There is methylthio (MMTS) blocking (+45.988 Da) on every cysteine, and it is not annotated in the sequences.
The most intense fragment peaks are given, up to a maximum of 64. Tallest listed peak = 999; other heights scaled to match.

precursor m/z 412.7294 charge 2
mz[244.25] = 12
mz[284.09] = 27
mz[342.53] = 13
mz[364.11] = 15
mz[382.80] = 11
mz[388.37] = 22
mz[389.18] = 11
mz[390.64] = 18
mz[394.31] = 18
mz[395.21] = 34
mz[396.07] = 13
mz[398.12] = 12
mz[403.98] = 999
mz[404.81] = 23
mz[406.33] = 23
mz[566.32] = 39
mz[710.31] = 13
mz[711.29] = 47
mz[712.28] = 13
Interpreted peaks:
m/z 566.32: y5
m/z 403.98: precursor-H2O++
Candidate sequences:
1. EEPPKPK: 65%
2. something else: 35%
Neutral mass: 823.444 Da

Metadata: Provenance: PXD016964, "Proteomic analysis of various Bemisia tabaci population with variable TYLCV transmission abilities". Sample organism: Bemisia tabaci. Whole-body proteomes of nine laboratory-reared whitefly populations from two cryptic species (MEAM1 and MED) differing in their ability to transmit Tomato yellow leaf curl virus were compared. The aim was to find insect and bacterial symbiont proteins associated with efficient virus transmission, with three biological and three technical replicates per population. Experimental condition: material: whole adult insects; medium: cotton seedlings. Proteins were proteolysed with trypsin. The instrument used was LTQ Orbitrap Velos. Expect fragment mass errors of up to 0.5 m/z.